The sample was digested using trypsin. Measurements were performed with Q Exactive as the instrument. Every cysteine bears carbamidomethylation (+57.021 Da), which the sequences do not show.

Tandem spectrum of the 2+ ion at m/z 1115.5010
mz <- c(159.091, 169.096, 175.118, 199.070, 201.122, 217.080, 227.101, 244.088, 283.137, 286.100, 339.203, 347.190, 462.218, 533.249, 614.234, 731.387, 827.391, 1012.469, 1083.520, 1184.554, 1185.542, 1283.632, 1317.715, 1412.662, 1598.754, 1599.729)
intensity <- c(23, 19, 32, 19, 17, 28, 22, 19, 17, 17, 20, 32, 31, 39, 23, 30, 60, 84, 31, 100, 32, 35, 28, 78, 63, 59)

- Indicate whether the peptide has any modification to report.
  The answer is no.

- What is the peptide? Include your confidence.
  DTSEAGAWEVTAGQFFADAEK
Estimated probability: 0.99

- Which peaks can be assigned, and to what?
  159.091 -> W immonium, 199.070 -> b2-H2O, 201.122 -> VT internal, 217.080 -> b2, 286.100 -> b3-H2O, 347.190 -> y3, 462.218 -> y4, 533.249 -> y5, 614.234 -> b7-H2O, 827.391 -> y7, 1012.469 -> y9, 1083.520 -> y10, 1184.554 -> y11, 1283.632 -> y12, 1412.662 -> y13, 1598.754 -> y14

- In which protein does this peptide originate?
  Calreticulin (PANT1444_LOCUS4700, A0A7S0HGS6), residues 47 to 67.

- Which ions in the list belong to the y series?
  y3, y4, y5, y7, y9, y10, y11, y12, y13 and y14.